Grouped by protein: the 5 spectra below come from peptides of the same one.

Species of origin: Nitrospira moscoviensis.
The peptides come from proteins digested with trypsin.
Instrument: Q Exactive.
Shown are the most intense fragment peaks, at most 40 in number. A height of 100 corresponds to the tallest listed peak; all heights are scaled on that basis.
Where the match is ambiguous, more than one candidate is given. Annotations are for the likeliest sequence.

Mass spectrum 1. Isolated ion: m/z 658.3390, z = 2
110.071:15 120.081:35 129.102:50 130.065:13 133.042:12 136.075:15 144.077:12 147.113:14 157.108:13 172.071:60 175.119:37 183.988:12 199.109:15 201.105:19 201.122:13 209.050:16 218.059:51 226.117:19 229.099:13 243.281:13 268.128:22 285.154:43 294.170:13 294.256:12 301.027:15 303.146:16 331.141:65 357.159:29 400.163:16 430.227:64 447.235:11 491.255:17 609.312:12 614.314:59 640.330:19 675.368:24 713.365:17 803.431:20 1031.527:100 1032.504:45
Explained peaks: {"y1": 175.119, "y5": 491.255, "y7": 675.368, "y8": 803.431, "y10": 1031.527, "b2": 172.071, "b3": 285.154, "y1-H2O": 157.108, "b3-NH3": 268.128, "a2": 144.077, "int. PMQ": 357.159}
Ranking: {"NGLPMQIASAASR": "99%"}

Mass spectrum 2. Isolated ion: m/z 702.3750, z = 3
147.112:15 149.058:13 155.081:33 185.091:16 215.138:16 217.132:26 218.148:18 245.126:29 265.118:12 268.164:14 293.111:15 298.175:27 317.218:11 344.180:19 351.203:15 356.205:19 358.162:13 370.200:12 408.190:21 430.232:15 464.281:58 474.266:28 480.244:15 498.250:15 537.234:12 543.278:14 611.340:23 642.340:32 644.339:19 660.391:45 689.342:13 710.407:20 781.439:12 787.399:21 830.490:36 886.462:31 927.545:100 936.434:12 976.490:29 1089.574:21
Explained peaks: {"y1": 147.112, "y2": 218.148, "y3": 317.218, "y6": 660.391, "y8": 830.490, "y9": 927.545, "y9(2+)": 464.281, "b5": 543.278, "b6": 642.340, "b7(2+)": 370.200, "b8": 886.462, "a2": 215.138, "int. PG": 155.081, "int. PF-CO": 217.132, "int. PF": 245.126, "int. YE-CO": 265.118, "int. PGI": 268.164, "int. YE": 293.111, "int. ITE": 344.180, "int. PFY": 408.190, "int. PGITE": 498.250, "int. PFYE": 537.234, "int. PGITEL": 611.340}
Ranking: {"LEKGDVPFYEPGITELVAK": "99%"}

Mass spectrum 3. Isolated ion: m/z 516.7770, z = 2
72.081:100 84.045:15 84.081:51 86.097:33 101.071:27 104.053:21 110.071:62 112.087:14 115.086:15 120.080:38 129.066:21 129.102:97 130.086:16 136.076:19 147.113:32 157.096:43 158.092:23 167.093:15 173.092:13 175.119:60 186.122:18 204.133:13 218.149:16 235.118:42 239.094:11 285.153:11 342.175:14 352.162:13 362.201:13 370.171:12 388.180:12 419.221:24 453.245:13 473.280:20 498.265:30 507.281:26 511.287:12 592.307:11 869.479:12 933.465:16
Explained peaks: {"y1": 147.113, "y2": 218.149, "y5": 592.307, "y9": 933.465, "b2": 157.096, "b4": 342.175, "y1-NH3": 130.086, "y9-CH4SO": 869.479, "a2": 129.102, "int. ANV": 285.153, "imm. V": 72.081, "imm. Q-NH3": 84.045, "imm. K-NH3": 84.081, "imm. Q": 101.071, "imm. M": 104.053}
Ranking: {"VGANVQM(+15.99)VAK": "99%"}

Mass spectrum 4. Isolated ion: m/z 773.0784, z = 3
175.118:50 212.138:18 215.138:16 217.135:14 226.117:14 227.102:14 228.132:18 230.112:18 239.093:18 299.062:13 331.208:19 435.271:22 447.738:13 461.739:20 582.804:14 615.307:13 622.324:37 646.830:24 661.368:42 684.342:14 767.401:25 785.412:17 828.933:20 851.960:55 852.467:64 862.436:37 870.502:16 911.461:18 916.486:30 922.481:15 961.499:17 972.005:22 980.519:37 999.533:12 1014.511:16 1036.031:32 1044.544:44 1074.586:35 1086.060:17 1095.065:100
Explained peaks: {"y1": 175.118, "y3": 435.271, "y5": 661.368, "y7": 862.436, "y8": 961.499, "y9": 1074.586, "y14(2+)": 851.960, "y15(2+)": 916.486, "y16(2+)": 980.519, "y17(2+)": 1044.544, "y18(2+)": 1095.065, "b5": 615.307, "b10(2+)": 622.324, "b14(2+)": 828.933, "y16-NH3(2+)": 972.005, "y17-NH3(2+)": 1036.031, "y18-H2O(2+)": 1086.060, "b2-H2O": 212.138, "p-NH3(3+)": 767.401, "int. EP": 227.102, "int. TQ": 230.112, "y14(2+) M+1": 852.467}
Ranking: {"KTQQEPIRFDIVSNPEFLR": "99%"}

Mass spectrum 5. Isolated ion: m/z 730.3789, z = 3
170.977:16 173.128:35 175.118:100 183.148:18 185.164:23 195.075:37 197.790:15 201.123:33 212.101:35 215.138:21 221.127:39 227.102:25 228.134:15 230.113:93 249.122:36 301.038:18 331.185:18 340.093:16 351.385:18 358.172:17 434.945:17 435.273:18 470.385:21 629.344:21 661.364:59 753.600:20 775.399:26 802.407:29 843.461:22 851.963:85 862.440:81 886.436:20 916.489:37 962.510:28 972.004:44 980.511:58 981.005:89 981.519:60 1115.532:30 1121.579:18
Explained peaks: {"y1": 175.118, "y3": 435.273, "y5": 661.364, "y5(2+)": 331.185, "y6": 775.399, "y7": 862.440, "y14(2+)": 851.963, "y15(2+)": 916.489, "y16(2+)": 980.511, "b2": 230.113, "b3": 358.172, "b9": 1115.532, "y14-NH3(2+)": 843.461, "y16-NH3(2+)": 972.004, "b2-H2O": 212.101, "int. EP": 227.102, "y16(2+) M+1": 981.005}
Ranking: {"TQQEPIRFDIVSNPEFLR": "99%"}

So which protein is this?
UDP-glucose 6-dehydrogenase (udg, A0A0K2GIT0).

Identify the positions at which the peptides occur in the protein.
LEKGDVPFYEPGITELVAK (39-57), KTQQEPIRFDIVSNPEFLR (136-154), TQQEPIRFDIVSNPEFLR (137-154), VGANVQMVAK (231-240), NGLPMQIASAASR (278-290).

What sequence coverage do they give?
covered=61; length=438 residues; coverage=14%